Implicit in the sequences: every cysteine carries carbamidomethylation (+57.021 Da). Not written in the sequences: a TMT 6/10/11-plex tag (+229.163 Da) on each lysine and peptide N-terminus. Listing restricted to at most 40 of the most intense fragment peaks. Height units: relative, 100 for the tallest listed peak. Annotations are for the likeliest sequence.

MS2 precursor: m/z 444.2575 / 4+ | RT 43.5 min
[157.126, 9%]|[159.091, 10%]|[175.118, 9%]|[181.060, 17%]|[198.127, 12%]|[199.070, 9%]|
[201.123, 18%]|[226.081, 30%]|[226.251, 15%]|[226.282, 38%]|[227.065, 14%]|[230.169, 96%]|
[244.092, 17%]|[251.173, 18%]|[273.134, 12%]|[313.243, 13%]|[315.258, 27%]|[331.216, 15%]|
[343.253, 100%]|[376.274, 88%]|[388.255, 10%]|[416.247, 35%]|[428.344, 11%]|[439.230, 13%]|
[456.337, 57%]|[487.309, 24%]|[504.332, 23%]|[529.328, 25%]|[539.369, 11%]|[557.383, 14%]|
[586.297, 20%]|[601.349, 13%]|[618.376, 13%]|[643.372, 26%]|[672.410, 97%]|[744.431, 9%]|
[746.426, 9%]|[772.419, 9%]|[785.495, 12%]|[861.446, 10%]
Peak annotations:
230.17: tag ion
244.09: internal-QD
315.26: a1
343.25: b1
376.27: y1
428.34: a2
456.34: b2
487.31: y2-17
504.33: y2
539.37: b3-18
557.38: b3
601.35: y3-17
618.38: y3
672.41: b4
746.43: y4
785.50: b5
Likeliest peptide: LITDLQDQNQK
Estimated probability: 0.99
Monoisotopic mass: 1773.0038 Da
Bonds covered: 9 of 10
Observed mass: 1773.001 Da
Order not shown by the fragments: Q6-D7

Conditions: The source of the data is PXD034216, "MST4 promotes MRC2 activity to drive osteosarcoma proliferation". Sample organism: Homo sapiens. Sample conditions: strain: SaOS-2; material: osteosarcoma cells; tmt mix: MST4 overexpression and empty vector control, three replicates each. The proteins were cleaved with trypsin. Acquisition: HCD on Orbitrap Fusion.